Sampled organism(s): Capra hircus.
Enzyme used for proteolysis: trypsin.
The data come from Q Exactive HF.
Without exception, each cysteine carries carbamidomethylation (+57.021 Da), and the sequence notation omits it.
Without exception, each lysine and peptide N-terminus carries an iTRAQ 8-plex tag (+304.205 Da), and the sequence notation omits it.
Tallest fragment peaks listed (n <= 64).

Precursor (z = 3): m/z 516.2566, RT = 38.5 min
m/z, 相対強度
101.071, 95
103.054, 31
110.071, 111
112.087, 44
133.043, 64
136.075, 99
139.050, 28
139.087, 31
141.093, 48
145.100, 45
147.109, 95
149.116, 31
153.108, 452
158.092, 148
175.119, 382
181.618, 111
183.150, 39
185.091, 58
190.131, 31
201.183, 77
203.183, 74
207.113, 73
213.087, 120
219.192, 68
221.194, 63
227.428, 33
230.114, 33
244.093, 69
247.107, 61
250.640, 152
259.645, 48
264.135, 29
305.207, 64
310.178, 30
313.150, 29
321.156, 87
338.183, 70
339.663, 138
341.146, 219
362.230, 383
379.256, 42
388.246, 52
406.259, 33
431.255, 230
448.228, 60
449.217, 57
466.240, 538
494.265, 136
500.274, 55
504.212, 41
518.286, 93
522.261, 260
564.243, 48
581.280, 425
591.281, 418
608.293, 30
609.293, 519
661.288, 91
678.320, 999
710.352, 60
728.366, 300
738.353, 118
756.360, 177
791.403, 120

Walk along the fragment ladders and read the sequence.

Given a precursor m/z of 516.2566 and a charge of 3+, the neutral mass equals 1545.748 Da.

With water plus a proton (19.018) as the starting point, the y ladder from the C-terminus reads:
y1 175.119: +156.101 = R
y2 338.183: +163.064 = Y
y3 466.240: +128.057 = Q
y5 678.320: +212.080 = a gap consistent with D + P
y6 791.403: +113.083 = L/I
Step from the last y ion to MH+: 755.35 = residues not identified by this step

b ions: N-terminus first, starting mass one proton (1.007):
b1 362.230: +361.223 = G with the terminal +304.21
b2 522.261: +160.031 = C(+57.02)
b3 609.293: +87.032 = S
b4 756.360: +147.067 = F

Partial sequence: GCSFL[212.080 Da]QYR. Leu and Ile weigh the same, so both are written L.

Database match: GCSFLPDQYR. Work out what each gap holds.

212.080: PD, 212.080 by calculation
Calculated mass 1545.755 Da; observed 1545.748 Da.

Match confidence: 99%
Marked peaks: 101.071 [imm Q] | 112.087 [imm R-NH3] | 133.043 [imm C(cam)] | 136.075 [imm Y] | 158.092 [y1-NH3] | 175.119 [y1] | 185.091 [int PD-CO] | 213.087 [int PD] | 244.093 [int DQ] | 321.156 [y2-NH3] | 338.183 [y2] | 339.663 [y5^2] | 341.146 [int PDQ] | 362.230 [b1] | 448.228 [y3-H2O] | 449.217 [y3-NH3] | 466.240 [y3] | 494.265 [a2] | 504.212 [int PDQY] | 522.261 [b2] | 564.243 [y4-NH3] | 591.281 [b3-H2O] | 609.293 [b3] | 661.288 [y5-NH3] | 678.320 [y5] | 728.366 [a4] | 738.353 [b4-H2O] | 756.360 [b4] | 791.403 [y6]